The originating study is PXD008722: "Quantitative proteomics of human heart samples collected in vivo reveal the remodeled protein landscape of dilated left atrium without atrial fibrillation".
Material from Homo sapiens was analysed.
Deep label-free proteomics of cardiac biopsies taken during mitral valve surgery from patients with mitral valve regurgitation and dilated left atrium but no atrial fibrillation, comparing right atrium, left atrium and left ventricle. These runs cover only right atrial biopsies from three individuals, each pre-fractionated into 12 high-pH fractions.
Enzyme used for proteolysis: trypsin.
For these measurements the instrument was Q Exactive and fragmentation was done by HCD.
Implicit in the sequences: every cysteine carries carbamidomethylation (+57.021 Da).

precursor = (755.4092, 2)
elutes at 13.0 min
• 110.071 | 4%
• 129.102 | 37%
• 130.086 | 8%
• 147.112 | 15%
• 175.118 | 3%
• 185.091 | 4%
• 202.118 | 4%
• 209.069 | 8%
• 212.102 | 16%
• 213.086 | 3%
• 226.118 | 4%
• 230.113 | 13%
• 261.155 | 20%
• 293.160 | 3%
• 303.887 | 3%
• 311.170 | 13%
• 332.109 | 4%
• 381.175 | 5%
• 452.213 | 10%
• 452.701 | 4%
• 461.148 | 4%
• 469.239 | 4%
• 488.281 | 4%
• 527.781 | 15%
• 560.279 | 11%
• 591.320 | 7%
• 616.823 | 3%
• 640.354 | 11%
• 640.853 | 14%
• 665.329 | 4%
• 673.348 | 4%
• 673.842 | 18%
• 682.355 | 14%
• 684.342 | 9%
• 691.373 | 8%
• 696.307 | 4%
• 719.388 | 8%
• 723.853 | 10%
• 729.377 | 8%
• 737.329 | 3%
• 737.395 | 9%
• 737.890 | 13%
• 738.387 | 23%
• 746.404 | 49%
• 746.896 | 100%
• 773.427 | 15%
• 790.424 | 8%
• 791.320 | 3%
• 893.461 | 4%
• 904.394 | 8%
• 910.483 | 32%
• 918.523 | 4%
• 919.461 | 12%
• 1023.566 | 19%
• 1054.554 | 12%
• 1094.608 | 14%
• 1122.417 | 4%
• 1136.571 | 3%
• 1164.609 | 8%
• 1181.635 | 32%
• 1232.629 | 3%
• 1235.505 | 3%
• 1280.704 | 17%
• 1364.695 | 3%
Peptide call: QTVSALHRENLNK
Reliability: secure, 99%
Alternatives: none in contention
Mods: none
Molecular formula: C63H108N22O21
Precursor mass error: -1.4 ppm
Bond coverage: 11 of 12
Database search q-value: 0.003
Cleavage: one end was not made by the enzyme
Order taken from the database: R8-E9
Peaks accounted for:
• 110.071 | 4% H immonium
• 129.102 | 37% y_1-H2O
• 130.086 | 8% y_1-NH3
• 147.112 | 15% y_1
• 175.118 | 3% unknown
• 185.091 | 4% unknown
• 202.118 | 4% a_2
• 209.069 | 8% unknown
• 212.102 | 16% b_2-H2O
• 213.086 | 3% b_2-NH3
• 226.118 | 4% unknown
• 230.113 | 13% b_2
• 261.155 | 20% y_2
• 293.160 | 3% unknown
• 303.887 | 3% unknown
• 311.170 | 13% b_3-H2O
• 332.109 | 4% unknown
• 381.175 | 5% unknown
• 452.213 | 10% unknown
• 452.701 | 4% unknown
• 461.148 | 4% unknown
• 469.239 | 4% b_5-H2O
• 488.281 | 4% y_4
• 527.781 | 15% unknown
• 560.279 | 11% b_10-NH3^2
• 591.320 | 7% y_10^2
• 616.823 | 3% b_11-NH3^2
• 640.354 | 11% unknown
• 640.853 | 14% y_11^2
• 665.329 | 4% unknown
• 673.348 | 4% b_12-H2O^2
• 673.842 | 18% b_12-NH3^2
• 682.355 | 14% b_12^2
• 684.342 | 9% unknown
• 691.373 | 8% y_12^2
• 696.307 | 4% unknown
• 719.388 | 8% b_7-H2O
• 723.853 | 10% unknown
• 729.377 | 8% unknown
• 737.329 | 3% unknown
• 737.395 | 9% b_7
• 737.890 | 13% unknown
• 738.387 | 23% unknown
• 746.404 | 49% precursor-H2O^2
• 746.896 | 100% precursor-NH3^2
• 773.427 | 15% y_6
• 790.424 | 8% unknown
• 791.320 | 3% unknown
• 893.461 | 4% y_7-NH3
• 904.394 | 8% unknown
• 910.483 | 32% y_7
• 918.523 | 4% unknown
• 919.461 | 12% unknown
• 1023.566 | 19% y_8
• 1054.554 | 12% unknown
• 1094.608 | 14% y_9
• 1122.417 | 4% unknown
• 1136.571 | 3% b_10
• 1164.609 | 8% y_10-NH3
• 1181.635 | 32% y_10
• 1232.629 | 3% b_11-NH3
• 1235.505 | 3% unknown
• 1280.704 | 17% y_11
• 1364.695 | 3% unknown